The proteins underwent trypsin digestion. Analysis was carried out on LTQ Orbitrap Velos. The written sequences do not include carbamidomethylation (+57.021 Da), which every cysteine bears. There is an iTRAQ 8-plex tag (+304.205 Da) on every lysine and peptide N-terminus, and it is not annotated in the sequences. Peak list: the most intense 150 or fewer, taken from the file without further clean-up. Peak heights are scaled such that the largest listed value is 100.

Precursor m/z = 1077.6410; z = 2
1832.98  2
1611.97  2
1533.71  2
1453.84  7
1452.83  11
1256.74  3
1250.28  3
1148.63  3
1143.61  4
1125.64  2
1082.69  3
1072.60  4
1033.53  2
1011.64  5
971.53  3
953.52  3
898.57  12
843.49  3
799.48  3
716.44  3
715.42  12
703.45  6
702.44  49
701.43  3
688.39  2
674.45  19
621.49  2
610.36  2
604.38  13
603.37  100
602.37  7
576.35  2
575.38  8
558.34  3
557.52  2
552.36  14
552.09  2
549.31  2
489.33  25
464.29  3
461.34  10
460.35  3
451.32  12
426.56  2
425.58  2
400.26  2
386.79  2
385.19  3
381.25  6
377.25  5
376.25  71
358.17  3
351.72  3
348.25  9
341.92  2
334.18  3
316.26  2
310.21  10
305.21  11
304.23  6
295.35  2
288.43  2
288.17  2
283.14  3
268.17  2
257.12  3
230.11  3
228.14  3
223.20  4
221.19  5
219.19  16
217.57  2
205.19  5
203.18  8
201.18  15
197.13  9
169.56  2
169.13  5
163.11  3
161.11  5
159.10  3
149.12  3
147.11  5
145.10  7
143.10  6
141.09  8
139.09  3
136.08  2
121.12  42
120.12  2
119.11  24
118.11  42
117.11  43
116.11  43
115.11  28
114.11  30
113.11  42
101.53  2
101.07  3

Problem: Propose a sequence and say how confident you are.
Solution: ALNVPVLATQQYTK (0.99)

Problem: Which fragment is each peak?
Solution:
101.07: Imm-Q
113.11: tag reporter
114.11: tag reporter
115.11: tag reporter
116.11: tag reporter
117.11: tag reporter
118.11: tag reporter
119.11: tag reporter
121.12: tag reporter
136.08: Imm-Y
169.13: VP-CO internal
197.13: VP internal
230.11: TQ internal
257.12: QQ internal
310.21: PVL internal
348.25: a1
376.25: b1
377.25: b1 iso1
381.25: PVLA internal
451.32: y1
461.34: a2
489.33: b2
552.36: y2
575.38: a3
603.37: b3
604.38: b3 iso1
674.45: a4
702.44: b4
703.45: b4 iso1
715.42: y3
799.48: b5
843.49: y4
898.57: b6
953.52: y5-H2O
971.53: y5
1011.64: b7
1072.60: y6
1082.69: b8
1125.64: y7-H2O
1143.61: y7
1256.74: y8
1452.83: y10
1453.84: y10 iso1

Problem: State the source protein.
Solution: Isochorismatase-like domain-containing protein (PTTT1_LOCUS13558, A0A8J9T9B2), residues 56 to 69.

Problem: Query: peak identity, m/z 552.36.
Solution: Ion: y2. m/z: 552.36. Corresponds to the last 2 residues (TK), charge 1+.

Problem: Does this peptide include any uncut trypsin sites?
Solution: No site was missed.

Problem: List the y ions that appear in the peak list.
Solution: y1, y2, y3, y4, y5, y6, y7, y8 and y10.